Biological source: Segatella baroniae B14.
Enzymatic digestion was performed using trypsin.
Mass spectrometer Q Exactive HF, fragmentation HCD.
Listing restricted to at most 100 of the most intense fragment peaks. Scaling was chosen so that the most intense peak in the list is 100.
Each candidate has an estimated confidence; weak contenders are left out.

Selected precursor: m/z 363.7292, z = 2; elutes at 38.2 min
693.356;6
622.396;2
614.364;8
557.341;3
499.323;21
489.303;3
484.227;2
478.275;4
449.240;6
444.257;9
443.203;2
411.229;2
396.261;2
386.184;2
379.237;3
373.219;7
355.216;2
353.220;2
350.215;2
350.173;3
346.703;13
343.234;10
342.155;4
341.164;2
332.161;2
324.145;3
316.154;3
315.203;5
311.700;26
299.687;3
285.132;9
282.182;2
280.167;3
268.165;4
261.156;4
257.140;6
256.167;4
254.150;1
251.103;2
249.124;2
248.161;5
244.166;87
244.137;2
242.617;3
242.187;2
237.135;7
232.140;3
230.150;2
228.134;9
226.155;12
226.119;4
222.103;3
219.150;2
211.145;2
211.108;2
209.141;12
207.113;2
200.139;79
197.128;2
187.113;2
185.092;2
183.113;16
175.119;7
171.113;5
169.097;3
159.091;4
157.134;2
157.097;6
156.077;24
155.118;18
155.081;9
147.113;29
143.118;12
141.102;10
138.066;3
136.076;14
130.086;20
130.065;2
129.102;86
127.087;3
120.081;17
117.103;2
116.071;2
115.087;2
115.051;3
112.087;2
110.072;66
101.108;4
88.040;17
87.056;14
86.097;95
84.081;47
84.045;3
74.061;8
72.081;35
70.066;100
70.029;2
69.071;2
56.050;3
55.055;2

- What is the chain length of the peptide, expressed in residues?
  Residue count: 7.

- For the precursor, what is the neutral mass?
  725.444 Da. Working: subtract the proton mass 1.00728 from the m/z, then multiply by 2.

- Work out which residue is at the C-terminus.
  Lysine, i.e. K.

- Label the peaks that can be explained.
  147.113 y(1)+
244.166 y(2)+
343.234 y(3)+
499.323 y(5)+
228.134 b(2)+
129.102 y(1)-H2O+
130.086 y(1)-NH3+
226.155 y(2)-H2O+
211.108 b(2)-NH3+
87.056 a(1)+
200.139 a(2)+
355.216 precursor-NH3++
157.097 int(GV)
197.128 int(VP)
256.167 int(GVV)
353.220 int(GVVP)
70.066 Imm-P
72.081 Imm-V
84.081 Imm-K-NH3
86.097 Imm-L/I
101.108 Imm-K

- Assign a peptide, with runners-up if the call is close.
  NIGVVPK
Reliability: probable, 90%
Close rivals: n/a
Probable second peptide in the scan: LGIAPTR/2 at m/z 364.23, with b(2)+ 171.113, y(1)+ 175.119, y(3)+ 373.219, y(4)+ 444.257, y(5)+ 557.341, y(6)+ 614.364